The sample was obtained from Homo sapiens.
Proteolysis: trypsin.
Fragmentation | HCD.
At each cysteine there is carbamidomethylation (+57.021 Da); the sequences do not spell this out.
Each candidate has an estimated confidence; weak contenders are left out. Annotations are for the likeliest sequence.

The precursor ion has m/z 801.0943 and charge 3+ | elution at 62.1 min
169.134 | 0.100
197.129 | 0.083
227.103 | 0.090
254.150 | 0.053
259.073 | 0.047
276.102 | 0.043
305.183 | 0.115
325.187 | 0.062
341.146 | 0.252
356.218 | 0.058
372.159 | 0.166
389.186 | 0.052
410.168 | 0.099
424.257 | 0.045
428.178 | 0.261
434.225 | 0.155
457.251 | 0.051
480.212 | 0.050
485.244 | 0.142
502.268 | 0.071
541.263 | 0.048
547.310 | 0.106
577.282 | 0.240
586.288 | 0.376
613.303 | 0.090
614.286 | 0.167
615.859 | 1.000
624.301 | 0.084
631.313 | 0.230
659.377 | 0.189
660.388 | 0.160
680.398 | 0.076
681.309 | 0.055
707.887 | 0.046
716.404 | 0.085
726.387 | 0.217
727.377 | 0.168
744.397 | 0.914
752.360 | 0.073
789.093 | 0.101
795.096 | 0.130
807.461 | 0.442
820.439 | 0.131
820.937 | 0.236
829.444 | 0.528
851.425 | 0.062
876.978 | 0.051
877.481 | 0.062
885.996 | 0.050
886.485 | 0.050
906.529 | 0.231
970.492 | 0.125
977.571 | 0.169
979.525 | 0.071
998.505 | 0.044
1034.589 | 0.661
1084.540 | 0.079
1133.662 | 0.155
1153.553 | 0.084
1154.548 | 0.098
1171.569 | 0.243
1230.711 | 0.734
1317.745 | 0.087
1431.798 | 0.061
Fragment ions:
615.859 → y12++
744.397 → b6+
1230.711 → y12+
1034.589 → y10+
829.444 → y16++
807.461 → y7+
428.178 → int. PENS
341.146 → int. PEN
1171.569 → b10+
820.937 → y16-NH3++
906.529 → y8+
631.313 → b5+
726.387 → b6-H2O+
659.377 → y13++
977.571 → y9+
727.377 → b6-NH3+
614.286 → b5-NH3+
372.159 → b3-NH3+
660.388 → y6+
1133.662 → y11+
434.225 → y4+
485.244 → b4-NH3+
820.439 → y16-H2O++
795.096 → parent-H2O+++
970.492 → b8+
305.183 → y3+
547.310 → y5+
169.134 → int. PV-CO
1154.548 → b10-NH3+
227.103 → int. PE
613.303 → b5-H2O+
1317.745 → y13+
716.404 → y14++
624.301 → int. PENSPV
1153.553 → b10-H2O+
197.129 → int. PV
1084.540 → b9+
680.398 → b6-CH4SO+
502.268 → b4+
325.187 → b3-CH4SO+
877.481 → y17-NH3++
1431.798 → y14+
356.218 → int. LLE
254.150 → int. PVG
389.186 → b3+
876.978 → y17-H2O++
885.996 → y17++
259.073 → b2-NH3+
707.887 → y14-NH3++
424.257 → int. PVGAV
276.102 → b2+
Candidate: QM[Oxidation]LLEIPENSPVGAVFLLESAK [confident]
Mods: oxidation on M2; Chemical formula: C108H177N25O34S; Protein: Protocadherin beta-11 (PCDHB11, Q9Y5F2); Protein positions: 137-158; Organism: Homo sapiens; Neutral mass: 2400.261 Da